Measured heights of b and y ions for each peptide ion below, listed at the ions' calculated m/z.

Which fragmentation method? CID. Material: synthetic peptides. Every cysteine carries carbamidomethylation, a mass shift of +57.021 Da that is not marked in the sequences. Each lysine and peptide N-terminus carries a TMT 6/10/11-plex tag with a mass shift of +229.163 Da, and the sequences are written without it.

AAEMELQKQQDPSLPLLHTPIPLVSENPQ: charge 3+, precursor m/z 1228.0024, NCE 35
	865.9610:100 [b11^2+]
	1400.2776:29 [b21^2+]
	1014.5454:18 [b14^2+]
	1730.9148:17 [b11]
	1952.0851:16 [y18]
	1119.6139:15 [b16^2+]
	1719.9390:14 [b27^2+]
	1176.1559:12 [b17^2+]
	1295.2092:12 [b19^2+]
	1194.6365:11 [y11]
	1244.6853:9 [b18^2+]
	1002.5128:8 [b7]
	1093.5887:8 [y10]
	1654.9163:8 [y15]
	761.3701:7 [b5]
	883.4520:7 [y8]
	958.0034:7 [b13^2+]
	1162.1183:7 [y21^2+]
	744.4183:6 [b9^2+]
	808.4475:6 [b10^2+]
	1063.0718:6 [b15^2+]
	1098.0890:6 [y20^2+]
	1331.6954:6 [y12]
	1662.9175:6 [b26^2+]
	680.3890:5 [b8^2+]
	884.5038:5 [y16^2+]
	976.5462:5 [y18^2+]
	1359.7706:5 [b8]
	1655.8813:5 [y27^2+]
	874.4542:4 [b6]
	501.2870:3 [b3]
	632.3275:3 [b4]
	673.3151:3 [y6]
	928.0198:3 [y17^2+]
	996.5360:3 [y9]
	1034.0597:3 [y19^2+]
	1340.7472:3 [y22^2+]
	1343.7356:3 [b20^2+]
	1444.7794:3 [y13]
	1461.3185:3 [y24^2+]
	1487.8292:3 [b9]
	1554.8802:3 [b24^2+]
	827.9618:2 [y15^2+]
	914.4874:2 [b12^2+]
	1404.7765:2 [y23^2+]
	1448.8040:2 [b22^2+]
	1505.3459:2 [b23^2+]
	1525.8398:2 [y25^2+]
	1557.8635:2 [y14]
	1591.3601:2 [y26^2+]
	1598.3962:2 [b25^2+]
	1615.8878:2 [b10]
	1691.3999:2 [y28^2+]
	779.4354:1 [y14^2+]
	786.3992:1 [y7]
	1768.0004:1 [y16]

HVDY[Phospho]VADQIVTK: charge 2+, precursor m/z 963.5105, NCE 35
	923.4225:100 [b5]
	1109.4866:54 [b7]
	817.5345:50 [y5]
	581.3245:49 [b3]
	932.5614:41 [y6]
	1345.6967:28 [y9]
	477.3234:23 [y2]
	576.3918:22 [y3]
	376.2757:20 [y1]
	1449.6976:17 [b10]
	367.2291:15 [b1]
	1003.5985:15 [y7]
	1350.6293:14 [b9]
	1460.7235:13 [y10]
	466.2975:12 [b2]
	689.4759:12 [y4]
	1237.5452:10 [b8]
	1559.7920:10 [y11]
	994.4597:9 [b6]
	824.3541:6 [b4]
	1102.6670:6 [y8]
	466.7843:4 [y6^2+]
	1550.7454:3 [b11]
	619.2762:2 [b8^2+]
	673.3519:2 [y9^2+]
	675.8182:2 [b9^2+]
	730.8654:1 [y10^2+]
	775.8763:1 [b11^2+]
	780.3996:1 [y11^2+]

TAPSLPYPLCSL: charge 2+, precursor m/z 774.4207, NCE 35
	959.5400:100 [b7]
	589.3014:82 [y5]
	699.4238:65 [b5]
	849.4175:54 [y7]
	402.2550:13 [b2]
	1146.5863:13 [y10]
	1169.6768:8 [b9]
	586.3398:7 [b4]
	752.3647:7 [y6]
	962.5016:6 [y8]
	379.1646:5 [y3]
	331.2179:2 [b1]
	492.2487:2 [y4]
	499.3078:2 [b3]
	796.4766:2 [b6]

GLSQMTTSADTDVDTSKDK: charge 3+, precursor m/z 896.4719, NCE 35
	518.8238:100 [y5^2+]
	1156.5701:87 [b18^2+]
	733.9088:75 [y9^2+]
	625.8715:70 [y7^2+]
	376.2757:43 [y1]
	1221.5983:37 [b10]
	1437.6729:24 [b12]
	1036.6403:22 [y5]
	615.3663:20 [b4]
	746.4068:19 [b5]
	1652.8743:18 [y11]
	1651.7682:17 [b14]
	847.4545:15 [b6]
	848.5605:14 [y3]
	971.5045:14 [y14^2+]
	1144.5701:14 [y17^2+]
	1151.6672:14 [y6]
	870.4568:13 [y12^2+]
	791.4222:10 [y10^2+]
	491.3027:9 [y2]
	920.9807:9 [y13^2+]
	948.5022:9 [b7]
	1035.5342:9 [b8]
	1099.0565:9 [b17^2+]
	935.5926:8 [y4]
	400.2757:7 [b2]
	487.3078:7 [b3]
	576.3373:7 [y6^2+]
	1250.7356:7 [y7]
	683.3849:6 [y8^2+]
	1106.5713:6 [b9]
	826.9408:5 [y11^2+]
	287.1917:4 [b1]
	424.7839:4 [y3^2+]
	468.2999:4 [y4^2+]
	1201.1121:4 [y18^2+]
	1365.7626:4 [y8]
	1466.8103:4 [y9]
	1101.0541:3 [y16^2+]
	1536.7413:3 [b13]
	1322.6460:2 [b11]
	1581.8372:2 [y10]
	1739.9064:1 [y12]

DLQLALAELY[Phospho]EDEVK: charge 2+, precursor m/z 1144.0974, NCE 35
	883.5450:100 [b6]
	770.4610:92 [b5]
	586.3398:69 [b3]
	1404.6497:68 [y9]
	954.5822:63 [b7]
	699.4238:59 [b4]
	604.3867:58 [y3]
	1083.6248:58 [b8]
	1091.4860:47 [y6]
	376.2757:40 [y1]
	1517.7338:40 [y10]
	1588.7709:40 [y11]
	1204.5699:39 [y7]
	1683.8080:38 [b12]
	1196.7089:29 [b9]
	848.4563:25 [y5]
	1911.9191:22 [b14]
	475.3441:20 [y2]
	1701.8550:20 [y12]
	345.1971:19 [b1]
	719.4137:18 [y4]
	1812.8506:18 [b13]
	1942.9976:18 [y14]
	458.2812:16 [b2]
	1439.7385:13 [b10]
	1568.7810:12 [b11]
	915.4604:11 [y13^2+]
	702.8285:5 [y9^2+]
	602.7886:4 [y7^2+]
	972.0024:4 [y14^2+]
	794.8891:3 [y11^2+]
	1333.6125:3 [y8]
	759.3705:2 [y10^2+]
	851.4311:2 [y12^2+]
	1829.9136:1 [y13]

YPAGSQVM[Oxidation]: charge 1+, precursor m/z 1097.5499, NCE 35
	932.5039:100 [b7]
	705.3769:84 [b5]
	833.4355:50 [b6]
	393.2336:14 [b1]
	561.3234:11 [b3]
	618.3448:8 [b4]
	490.2863:2 [b2]
	705.3236:2 [y7]

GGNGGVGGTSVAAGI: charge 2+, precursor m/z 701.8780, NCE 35
	572.2990:100 [b5]
	671.3674:32 [b6]
	1072.5585:29 [b11]
	1143.5956:13 [b12]
	331.1976:11 [y4]
	732.3887:9 [y9]
	886.4580:9 [b9]
	287.1917:6 [b1]
	675.3672:6 [y8]
	973.4901:6 [b10]
	515.2775:5 [b4]
	728.3889:5 [b7]
	430.2660:4 [y5]
	458.2561:4 [b3]
	517.2980:4 [y6]
	260.1605:3 [y3]
	831.4570:3 [y10]
	344.2131:2 [b2]
	618.3457:2 [y7]
	785.4103:2 [b8]
	945.5000:2 [y12]
	1059.5430:2 [y13]
	1116.5643:2 [y14]
	888.4785:1 [y11]
	1271.6542:1 [b14]

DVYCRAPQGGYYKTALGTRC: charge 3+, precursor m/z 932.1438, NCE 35
	900.9669:100 [y14^2+]
	1225.6172:86 [y19^2+]
	1176.0830:43 [y18^2+]
	345.1971:38 [b1]
	778.3876:33 [y7]
	852.4405:33 [y13^2+]
	1095.0643:29 [b15^2+]
	748.8613:24 [b11^2+]
	759.9005:24 [y11^2+]
	788.4112:24 [y12^2+]
	1230.6410:24 [b18^2+]
	462.2340:19 [b5^2+]
	607.3289:19 [b3]
	767.3596:19 [b4]
	923.4606:19 [b5]
	1009.0219:19 [b13^2+]
	1059.5458:19 [b14^2+]
	1298.7089:19 [y9]
	677.3399:14 [y6]
	830.3930:14 [b12^2+]
	994.4977:14 [b6]
	1014.5359:14 [y16^2+]
	1151.6063:14 [b16^2+]
	1180.1171:14 [b17^2+]
	444.2656:10 [b2]
	493.2188:10 [y4]
	497.7525:10 [b6^2+]
	568.3264:10 [y8^2+]
	606.3028:10 [y5]
	649.8580:10 [y9^2+]
	731.3897:10 [y10^2+]
	1135.6455:10 [y8]
	1276.6306:10 [b9]
	1518.7936:10 [y11]
	1800.9264:10 [y14]
	610.3082:5 [b8^2+]
	638.8189:5 [b9^2+]
	667.3297:5 [b10^2+]
	936.4854:5 [y15^2+]
	1091.5505:5 [b7]
	1219.6091:5 [b8]
	1308.6915:5 [b19^2+]
	1333.6520:5 [b10]

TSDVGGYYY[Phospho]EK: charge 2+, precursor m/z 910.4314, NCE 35
	533.2769:100 [b3]
	1287.5859:80 [y8]
	1188.5176:55 [y7]
	632.3453:25 [b4]
	1131.4961:24 [y6]
	376.2757:21 [y1]
	1444.5872:19 [b10]
	689.3668:16 [b5]
	1074.4746:14 [y5]
	746.3882:12 [b6]
	1072.5149:12 [b8]
	748.3480:10 [y3]
	1489.6450:10 [y10]
	505.3183:9 [y2]
	418.2499:7 [b2]
	331.2179:6 [b1]
	1315.5446:6 [b9]
	1402.6129:4 [y9]
	745.3261:1 [y10^2+]

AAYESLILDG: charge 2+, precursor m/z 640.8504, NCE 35
	977.5505:100 [b7]
	864.4664:76 [b6]
	304.1503:32 [y3]
	417.2344:12 [y4]
	617.3505:12 [y6]
	664.3503:12 [b4]
	535.3077:8 [b3]
	751.3824:8 [b5]
	1090.6345:4 [b8]

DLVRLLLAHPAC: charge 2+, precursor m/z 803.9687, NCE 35
	630.9031:100 [b9^2+]
	1260.7990:100 [b9]
	714.9481:98 [b11^2+]
	1123.7400:43 [b8]
	347.1384:40 [y3]
	1052.7029:25 [b7]
	679.4295:21 [b10^2+]
	939.6189:16 [b6]
	1262.7402:15 [y11]
	562.3737:14 [b8^2+]
	631.8737:12 [y11^2+]
	781.4025:9 [y7]
	345.1971:8 [b1]
	555.2344:7 [y5]
	668.3185:7 [y6]
	484.1973:6 [y4]
	713.4507:6 [b4]
	526.8551:4 [b7^2+]
	1050.5876:4 [y9]
	1149.6561:4 [y10]
	250.0856:3 [y2]
	458.2812:3 [b2]
	557.3496:3 [b3]
	894.4866:3 [y8]
	826.5348:2 [b5]
	470.3131:1 [b6^2+]

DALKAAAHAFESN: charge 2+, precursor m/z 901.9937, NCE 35
	792.4509:100 [b11^2+]
	654.3954:74 [b9^2+]
	618.8769:63 [b8^2+]
	727.9296:48 [b10^2+]
	835.9670:31 [b12^2+]
	1099.6876:29 [b7]
	1028.6505:22 [b6]
	550.3474:13 [b7^2+]
	886.5762:13 [b4]
	957.6133:12 [b5]
	345.1971:11 [b1]
	514.8289:11 [b6^2+]
	704.2998:11 [y6]
	729.8987:9 [y12^2+]
	775.3369:9 [y7]
	1458.7903:9 [y12]
	846.3741:6 [y8]
	1236.7465:5 [b8]
	1274.6691:5 [y10]
	529.3184:4 [b3]
	917.4112:4 [y9]
	416.2343:3 [b2]
	694.3802:2 [y11^2+]
	1307.7836:2 [b9]
	1387.7532:2 [y11]
	567.2409:1 [y5]
	637.8382:1 [y10^2+]

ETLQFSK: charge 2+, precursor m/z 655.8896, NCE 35
	610.3762:100 [y3]
	952.5665:95 [y6]
	701.4031:90 [b4]
	463.3078:70 [y2]
	738.4348:70 [y4]
	359.2128:60 [b1]
	573.3445:60 [b3]
	851.5188:60 [y5]
	460.2605:55 [b2]
	376.2757:45 [y1]
	935.5035:45 [b6]
	848.4716:40 [b5]